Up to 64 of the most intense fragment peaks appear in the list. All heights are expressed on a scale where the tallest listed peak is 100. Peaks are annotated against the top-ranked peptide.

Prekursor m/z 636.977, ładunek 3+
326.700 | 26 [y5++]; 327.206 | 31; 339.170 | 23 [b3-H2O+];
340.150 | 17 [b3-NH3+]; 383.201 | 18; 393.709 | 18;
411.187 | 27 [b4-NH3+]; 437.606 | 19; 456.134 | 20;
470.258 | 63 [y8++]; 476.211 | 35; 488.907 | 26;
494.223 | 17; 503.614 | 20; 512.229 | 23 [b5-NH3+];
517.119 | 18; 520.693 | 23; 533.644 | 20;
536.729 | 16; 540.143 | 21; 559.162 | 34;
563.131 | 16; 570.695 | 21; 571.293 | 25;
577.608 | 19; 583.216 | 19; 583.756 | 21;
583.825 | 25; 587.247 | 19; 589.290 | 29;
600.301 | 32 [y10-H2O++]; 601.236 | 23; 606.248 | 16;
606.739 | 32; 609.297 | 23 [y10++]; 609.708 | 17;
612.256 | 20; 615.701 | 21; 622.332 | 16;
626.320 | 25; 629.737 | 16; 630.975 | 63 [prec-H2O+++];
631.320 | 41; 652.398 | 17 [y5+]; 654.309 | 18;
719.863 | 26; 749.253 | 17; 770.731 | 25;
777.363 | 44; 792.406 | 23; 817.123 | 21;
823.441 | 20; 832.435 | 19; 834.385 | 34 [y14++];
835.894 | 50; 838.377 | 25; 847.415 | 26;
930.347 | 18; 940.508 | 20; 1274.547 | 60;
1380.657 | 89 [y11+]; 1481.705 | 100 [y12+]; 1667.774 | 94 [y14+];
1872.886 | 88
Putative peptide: QLDATYYDTADHALRR
Match probability: 90%
Other candidates: none in contention
Modified residues: none; Calculated monoisotopic mass: 1907.9126 Da; Matched intensity: 33%; Bond coverage: 6 of 15; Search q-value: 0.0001; Source protein: Triphosphate tunnel metalloenzyme family protein (CCNA_03637, A0A0H3CDM4); Location: 49-64; Protein's organism: Caulobacter vibrioides; Neutral mass: 1907.909 Da; Order not fixed by the main ion series: Q1-L2, D3-A4, Y7-D8, T9-D11, H12-R16

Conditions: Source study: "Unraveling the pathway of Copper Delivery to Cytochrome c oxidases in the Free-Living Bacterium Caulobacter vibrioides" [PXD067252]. This sample is of Caulobacter vibrioides NA1000 origin. Peptides were generated by digestion with trypsin. Instrument = timsTOF Pro.